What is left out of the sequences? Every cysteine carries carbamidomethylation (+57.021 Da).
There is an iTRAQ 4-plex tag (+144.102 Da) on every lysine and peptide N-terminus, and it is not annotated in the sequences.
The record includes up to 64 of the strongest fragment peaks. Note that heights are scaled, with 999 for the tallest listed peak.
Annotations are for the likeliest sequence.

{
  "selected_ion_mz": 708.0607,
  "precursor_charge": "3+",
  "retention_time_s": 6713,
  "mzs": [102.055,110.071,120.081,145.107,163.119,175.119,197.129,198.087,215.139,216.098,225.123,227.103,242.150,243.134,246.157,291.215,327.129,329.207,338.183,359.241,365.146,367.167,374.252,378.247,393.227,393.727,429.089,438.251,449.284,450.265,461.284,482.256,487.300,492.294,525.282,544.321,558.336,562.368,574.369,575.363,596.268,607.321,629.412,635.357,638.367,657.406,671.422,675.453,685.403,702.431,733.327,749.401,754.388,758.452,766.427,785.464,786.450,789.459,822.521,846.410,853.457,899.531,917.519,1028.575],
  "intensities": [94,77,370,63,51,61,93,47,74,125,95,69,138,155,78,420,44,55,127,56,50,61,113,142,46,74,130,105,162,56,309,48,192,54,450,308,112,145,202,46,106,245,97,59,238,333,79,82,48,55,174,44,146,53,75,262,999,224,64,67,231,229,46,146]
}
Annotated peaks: y_1 +K at 291.215, y_2 +M[+15.9949] at 438.251, y_3 +S at 525.282, y_4 +L at 638.367, y_5 +Q at 766.427, y_6 +S at 853.457, b_1 +T at 246.157, b_2 +L at 359.241, b_3 +Q at 487.300, b_4 +G at 544.321, b_5 +L at 657.406, b_6 +E at 786.450, b_7 +I at 899.531, b_8 +E at 1028.575, y_2-64 at 374.252, y_3-64 at 461.284, y_4-64 at 574.369, y_5-64 at 702.431, y_5-17 at 749.401, y_6-64 at 789.459, y_7-64 at 917.519, y_7-18(2+) at 482.256, a_5 at 629.412, a_6 at 758.452, internal QS-18 at 198.087, internal LE-28 at 215.139, internal QS at 216.098, internal LE-18 at 225.123, internal LQ at 242.150, internal LE at 243.134, imm E at 102.055
Peptide: TLQGLEIELQSQLSM[+15.9949]K
Estimated confidence: 85%
Could also be: TIQGLEIELQSQLSM[+15.9949]K (confidence 15%)
These differ only by I and L, which have the same mass.
Mods: oxidation on M15
Monoisotopic mass: 2121.1595 Da
Error: +0.4 ppm
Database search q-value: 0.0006
Neutral mass: 2121.160 Da
Residues whose order the peaks leave open: L9-Q10

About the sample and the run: Sample species: Homo sapiens. Recorded for this sample: strain: HCT116; material: cells; health: colorectal cancer; itraq mix: metastatic clone (116, 117) vs non-metastatic parent clone (114, 115). Proteins were cut into peptides with trypsin. Which instrument? LTQ Orbitrap Velos.